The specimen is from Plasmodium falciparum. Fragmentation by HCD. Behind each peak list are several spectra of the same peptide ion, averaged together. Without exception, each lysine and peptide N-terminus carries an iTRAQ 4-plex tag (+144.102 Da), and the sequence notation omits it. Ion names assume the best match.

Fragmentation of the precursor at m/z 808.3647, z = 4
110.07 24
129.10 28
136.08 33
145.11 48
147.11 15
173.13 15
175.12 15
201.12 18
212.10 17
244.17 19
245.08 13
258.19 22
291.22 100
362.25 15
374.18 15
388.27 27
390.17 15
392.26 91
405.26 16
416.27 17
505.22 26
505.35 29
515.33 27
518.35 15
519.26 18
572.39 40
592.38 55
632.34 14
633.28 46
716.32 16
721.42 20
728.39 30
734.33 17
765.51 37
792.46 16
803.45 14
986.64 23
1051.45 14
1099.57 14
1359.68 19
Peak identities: cleaved tag 145.11, SL-CO internal 173.13, SL internal 201.12, DE internal 245.08, y1 291.22, b2 374.18, y2 392.26, b3 505.22, y3 505.35, y4 592.38, b4 633.28, b5-H2O 716.32, y5 721.42, b5 734.33, y6 792.46, b8 1051.45
Peptide call: DNMQTTTDEGTEELQQNDEDAESLTK
Posterior probability: 0.90
Elemental formula: C123[13C]6H208N34[15N]2O58S; Theoretical neutral mass: 3229.4296 Da; From protein: Surface protein P113 (P113, Q8ILP3)